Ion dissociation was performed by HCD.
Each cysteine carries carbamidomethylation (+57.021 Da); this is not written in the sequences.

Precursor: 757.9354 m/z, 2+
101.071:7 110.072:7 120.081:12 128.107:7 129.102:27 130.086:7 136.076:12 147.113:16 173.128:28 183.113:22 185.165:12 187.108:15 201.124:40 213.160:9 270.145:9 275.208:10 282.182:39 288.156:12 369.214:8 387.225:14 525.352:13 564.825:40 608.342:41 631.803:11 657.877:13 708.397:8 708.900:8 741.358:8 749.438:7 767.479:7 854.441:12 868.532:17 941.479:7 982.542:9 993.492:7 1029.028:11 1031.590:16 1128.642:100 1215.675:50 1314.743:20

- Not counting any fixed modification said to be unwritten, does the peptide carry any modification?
  None.

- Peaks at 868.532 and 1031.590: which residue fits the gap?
  The residue mass of tyrosine (Y) is 163.063, which matches the gap of 163.058.

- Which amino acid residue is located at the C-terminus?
  K = lysine.

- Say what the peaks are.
  y9+ 1128.642
y10+ 1215.675
y10++ 608.342
y9++ 564.825
b2+ 201.124
b3-H2O+ 282.182
a2+ 173.128
y1-H2O+ 129.102
b2-H2O+ 183.113
y11+ 1314.743
y7+ 868.532
y1+ 147.113
y8+ 1031.590
int(VS) 187.108
b4+ 387.225
y11++ 657.877
y4+ 525.352
Imm-Y 136.076
int(TVS) 288.156
y2+ 275.208
int(TVS-H2O) 270.145
y12++ isotope 708.900
int(PYTEIH) 741.358
y12++ 708.397
b4-H2O+ 369.214
Imm-H 110.072
y6+ 767.479
y1-NH3+ 130.086

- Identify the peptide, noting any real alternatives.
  {"VTVSPYTEIHLKK": "99%"}

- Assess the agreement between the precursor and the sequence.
  Calculated m/z: 757.9325; error: +3.8 ppm.

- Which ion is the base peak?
  At m/z 1128.642: y9+, corresponding to the last 9 residues (PYTEIHLKK), charge 1+.